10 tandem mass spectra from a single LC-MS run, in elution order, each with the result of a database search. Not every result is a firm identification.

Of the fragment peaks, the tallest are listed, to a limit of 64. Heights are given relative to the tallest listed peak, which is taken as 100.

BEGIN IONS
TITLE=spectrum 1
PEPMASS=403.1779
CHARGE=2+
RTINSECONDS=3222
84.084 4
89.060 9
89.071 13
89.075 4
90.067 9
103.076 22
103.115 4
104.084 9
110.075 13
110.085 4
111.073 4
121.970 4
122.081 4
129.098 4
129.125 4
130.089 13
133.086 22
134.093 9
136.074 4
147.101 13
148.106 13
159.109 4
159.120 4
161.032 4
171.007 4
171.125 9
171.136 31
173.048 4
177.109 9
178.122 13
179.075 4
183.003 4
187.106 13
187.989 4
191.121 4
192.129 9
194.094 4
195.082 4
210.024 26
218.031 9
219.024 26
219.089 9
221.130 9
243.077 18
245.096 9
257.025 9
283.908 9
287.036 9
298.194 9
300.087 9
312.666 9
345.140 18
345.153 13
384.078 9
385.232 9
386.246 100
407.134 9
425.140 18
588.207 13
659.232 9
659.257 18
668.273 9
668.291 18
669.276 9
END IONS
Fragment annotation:
- a1, 110.075
- y1-17, 130.089
- imm. Y, 136.074
- b2, 195.082
- b4-18, 407.134
- b4, 425.140
- b5, 588.207
- b6, 659.232
- y6, 668.291
Best hit: HGDDYAK (confidence 90%)
Modifications: none
Precursor error: +1.3 ppm

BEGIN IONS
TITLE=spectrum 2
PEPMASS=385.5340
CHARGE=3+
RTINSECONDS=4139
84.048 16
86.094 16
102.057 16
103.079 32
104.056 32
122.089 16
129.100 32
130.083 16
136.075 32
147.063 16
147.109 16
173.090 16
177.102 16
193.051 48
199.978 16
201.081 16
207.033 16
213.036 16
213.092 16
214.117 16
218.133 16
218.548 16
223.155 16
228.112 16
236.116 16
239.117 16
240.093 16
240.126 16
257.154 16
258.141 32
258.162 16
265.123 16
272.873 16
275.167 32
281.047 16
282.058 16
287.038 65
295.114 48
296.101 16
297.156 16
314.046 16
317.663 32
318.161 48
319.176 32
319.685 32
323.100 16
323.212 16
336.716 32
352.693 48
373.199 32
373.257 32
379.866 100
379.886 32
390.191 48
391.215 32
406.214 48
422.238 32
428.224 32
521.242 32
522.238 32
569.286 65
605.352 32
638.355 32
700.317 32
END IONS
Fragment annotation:
- b2^2+, 129.100
- y1-17, 130.083
- imm. Y, 136.075
- y1, 147.109
- y2-18, 257.154
- y2-17, 258.141
- y2, 275.167
- prec-17^3+, 379.866
- y3, 406.214
- y4, 569.286
Best hit: KKAEEYMQK (confidence 99%)
Modifications: none
Precursor error: +0.0 ppm

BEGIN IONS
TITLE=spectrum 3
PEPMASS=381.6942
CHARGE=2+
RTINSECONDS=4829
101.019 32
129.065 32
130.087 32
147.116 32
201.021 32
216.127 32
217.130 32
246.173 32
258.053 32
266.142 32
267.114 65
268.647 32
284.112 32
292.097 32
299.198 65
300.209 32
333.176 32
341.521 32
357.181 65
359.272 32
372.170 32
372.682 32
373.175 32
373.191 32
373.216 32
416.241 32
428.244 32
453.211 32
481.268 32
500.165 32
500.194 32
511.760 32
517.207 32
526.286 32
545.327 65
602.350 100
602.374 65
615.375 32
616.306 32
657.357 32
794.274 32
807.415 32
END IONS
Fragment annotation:
- y1-17, 130.087
- y1, 147.116
- y2, 246.173
- internal-GGEL, 357.181
- y3, 359.272
- prec-18^2+, 372.682
- prec-17^2+, 373.175
- b5, 517.207
- y5, 545.327
- y6, 602.350
Best hit: C(+57.02)GGELVK (confidence 99%)
Modifications: carbamidomethylation on C1
Precursor error: -0.4 ppm

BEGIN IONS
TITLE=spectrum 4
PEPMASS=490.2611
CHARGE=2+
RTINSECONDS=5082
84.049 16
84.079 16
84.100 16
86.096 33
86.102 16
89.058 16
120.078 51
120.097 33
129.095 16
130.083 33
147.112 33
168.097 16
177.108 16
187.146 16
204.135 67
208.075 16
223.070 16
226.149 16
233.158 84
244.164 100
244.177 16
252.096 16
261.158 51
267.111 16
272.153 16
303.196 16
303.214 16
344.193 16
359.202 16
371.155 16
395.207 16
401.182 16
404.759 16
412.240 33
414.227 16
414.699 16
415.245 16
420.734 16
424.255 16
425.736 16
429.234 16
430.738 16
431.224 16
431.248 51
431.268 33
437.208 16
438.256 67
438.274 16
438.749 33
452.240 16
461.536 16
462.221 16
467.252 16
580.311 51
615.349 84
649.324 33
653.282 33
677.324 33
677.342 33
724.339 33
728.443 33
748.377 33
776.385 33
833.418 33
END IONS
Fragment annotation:
- imm. K-17, 84.079
- y1-17, 130.083
- y1, 147.112
- y2, 204.135
- y3, 303.196
- y7^2+, 425.736
- a5, 649.324
- b5, 677.324
- b6, 776.385
- b7, 833.418
Best hit: EYREVVGK (confidence 90%)
Modifications: none
Precursor error: -5.9 ppm

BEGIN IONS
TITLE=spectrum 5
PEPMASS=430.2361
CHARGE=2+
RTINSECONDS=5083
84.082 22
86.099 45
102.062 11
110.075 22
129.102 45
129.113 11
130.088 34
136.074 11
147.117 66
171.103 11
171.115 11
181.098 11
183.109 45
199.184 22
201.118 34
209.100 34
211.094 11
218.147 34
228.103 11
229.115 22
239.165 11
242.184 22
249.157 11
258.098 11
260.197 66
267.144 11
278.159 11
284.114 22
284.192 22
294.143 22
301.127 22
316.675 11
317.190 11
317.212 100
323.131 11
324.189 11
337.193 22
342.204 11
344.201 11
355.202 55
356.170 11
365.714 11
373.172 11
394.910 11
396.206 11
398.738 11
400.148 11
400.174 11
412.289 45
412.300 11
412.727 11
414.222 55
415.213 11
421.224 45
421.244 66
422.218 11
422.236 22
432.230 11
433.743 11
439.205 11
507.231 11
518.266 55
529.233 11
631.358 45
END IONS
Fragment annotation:
- imm. K-17, 84.082
- imm. L/I, 86.099
- y1-18, 129.102
- y1-17, 130.088
- imm. Y, 136.074
- y1, 147.117
- a2, 201.118
- y2, 218.147
- b2, 229.115
- b3-18, 324.189
- y3-18, 337.193
- b3, 342.204
- y3, 355.202
- y6^2+, 365.714
- prec-18^2+, 421.224
- y4, 518.266
- y5, 631.358
Best hit: EVLYHAK (confidence 99%)
Modifications: none
Precursor error: -2.7 ppm

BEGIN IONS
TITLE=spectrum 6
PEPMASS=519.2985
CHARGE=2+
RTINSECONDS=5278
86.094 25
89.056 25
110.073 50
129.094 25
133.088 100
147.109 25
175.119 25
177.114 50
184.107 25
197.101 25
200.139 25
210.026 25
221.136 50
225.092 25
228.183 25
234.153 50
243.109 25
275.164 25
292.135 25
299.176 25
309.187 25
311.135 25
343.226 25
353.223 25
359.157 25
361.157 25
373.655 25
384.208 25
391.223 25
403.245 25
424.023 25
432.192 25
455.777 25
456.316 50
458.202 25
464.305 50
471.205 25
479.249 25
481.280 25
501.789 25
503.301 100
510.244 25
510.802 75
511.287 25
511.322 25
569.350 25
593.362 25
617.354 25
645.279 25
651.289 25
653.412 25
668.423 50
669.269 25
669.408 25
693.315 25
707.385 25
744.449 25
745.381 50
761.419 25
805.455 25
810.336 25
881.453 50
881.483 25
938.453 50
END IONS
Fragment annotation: nothing assigned
Best hit: unknown

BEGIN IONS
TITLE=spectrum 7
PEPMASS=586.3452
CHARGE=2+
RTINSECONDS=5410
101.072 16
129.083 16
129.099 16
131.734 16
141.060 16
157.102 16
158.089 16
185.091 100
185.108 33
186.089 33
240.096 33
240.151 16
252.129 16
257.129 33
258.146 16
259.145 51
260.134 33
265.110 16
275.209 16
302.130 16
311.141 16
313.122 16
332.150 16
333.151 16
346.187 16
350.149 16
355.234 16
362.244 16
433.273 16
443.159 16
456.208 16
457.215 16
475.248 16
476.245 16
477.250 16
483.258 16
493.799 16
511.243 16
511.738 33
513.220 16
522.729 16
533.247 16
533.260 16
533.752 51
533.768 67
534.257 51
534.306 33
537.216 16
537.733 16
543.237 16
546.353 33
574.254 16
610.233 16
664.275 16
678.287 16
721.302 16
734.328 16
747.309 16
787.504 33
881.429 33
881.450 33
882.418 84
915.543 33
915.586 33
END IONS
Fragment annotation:
- imm. Q, 101.072
- y1-18, 129.099
- a2, 158.089
- b2, 186.089
- b3-17, 240.096
- b3, 257.129
- y2, 275.209
- y3, 362.244
- y4, 433.273
- b5, 456.208
- y10^2+, 493.799
- y5, 546.353
- y8, 787.504
- y9, 915.543
Best hit: NAAQAGIIASKK (confidence 99%)
Modifications: none
Precursor error: +3.2 ppm

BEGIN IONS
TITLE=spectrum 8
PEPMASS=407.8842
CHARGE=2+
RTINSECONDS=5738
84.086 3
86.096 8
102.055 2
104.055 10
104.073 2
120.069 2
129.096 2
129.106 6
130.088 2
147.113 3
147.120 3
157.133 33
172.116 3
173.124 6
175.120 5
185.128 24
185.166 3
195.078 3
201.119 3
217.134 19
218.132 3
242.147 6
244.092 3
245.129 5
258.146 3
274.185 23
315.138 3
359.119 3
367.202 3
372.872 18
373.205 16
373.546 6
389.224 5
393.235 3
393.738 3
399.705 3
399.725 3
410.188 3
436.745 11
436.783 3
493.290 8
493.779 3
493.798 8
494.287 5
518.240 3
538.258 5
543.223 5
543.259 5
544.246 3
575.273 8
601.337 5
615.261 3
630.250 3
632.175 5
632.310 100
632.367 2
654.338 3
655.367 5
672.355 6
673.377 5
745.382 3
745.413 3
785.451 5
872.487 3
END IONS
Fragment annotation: nothing assigned
Best hit: no reliable match

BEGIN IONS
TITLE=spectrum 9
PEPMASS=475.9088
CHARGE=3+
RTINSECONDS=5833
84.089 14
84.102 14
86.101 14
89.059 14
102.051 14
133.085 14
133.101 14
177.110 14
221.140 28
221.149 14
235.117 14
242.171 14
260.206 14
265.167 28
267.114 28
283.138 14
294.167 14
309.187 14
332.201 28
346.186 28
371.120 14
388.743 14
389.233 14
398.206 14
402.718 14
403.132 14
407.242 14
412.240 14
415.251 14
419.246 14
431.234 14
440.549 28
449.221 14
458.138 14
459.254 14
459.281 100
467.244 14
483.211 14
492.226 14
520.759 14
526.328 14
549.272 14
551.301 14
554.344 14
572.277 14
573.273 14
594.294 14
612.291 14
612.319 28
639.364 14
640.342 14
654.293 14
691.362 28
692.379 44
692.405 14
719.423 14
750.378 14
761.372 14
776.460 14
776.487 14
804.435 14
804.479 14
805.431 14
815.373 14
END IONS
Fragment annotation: nothing assigned
Best hit: unidentified

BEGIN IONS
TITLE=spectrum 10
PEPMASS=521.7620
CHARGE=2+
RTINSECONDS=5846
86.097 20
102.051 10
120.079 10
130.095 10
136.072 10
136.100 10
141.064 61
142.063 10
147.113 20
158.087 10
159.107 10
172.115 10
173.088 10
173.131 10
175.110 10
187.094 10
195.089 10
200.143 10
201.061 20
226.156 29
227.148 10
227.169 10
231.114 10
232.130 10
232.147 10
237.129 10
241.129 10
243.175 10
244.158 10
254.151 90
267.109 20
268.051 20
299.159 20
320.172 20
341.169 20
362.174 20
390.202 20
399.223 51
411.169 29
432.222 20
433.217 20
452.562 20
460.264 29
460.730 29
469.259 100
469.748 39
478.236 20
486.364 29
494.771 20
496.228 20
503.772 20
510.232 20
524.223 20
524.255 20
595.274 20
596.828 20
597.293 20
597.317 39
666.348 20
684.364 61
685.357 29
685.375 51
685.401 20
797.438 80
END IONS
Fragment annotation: nothing assigned
Best hit: no confident match

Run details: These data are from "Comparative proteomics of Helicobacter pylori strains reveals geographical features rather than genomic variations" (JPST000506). Recorded for this sample: organism: Helicobacter pylori. The peptides come from proteins digested with trypsin.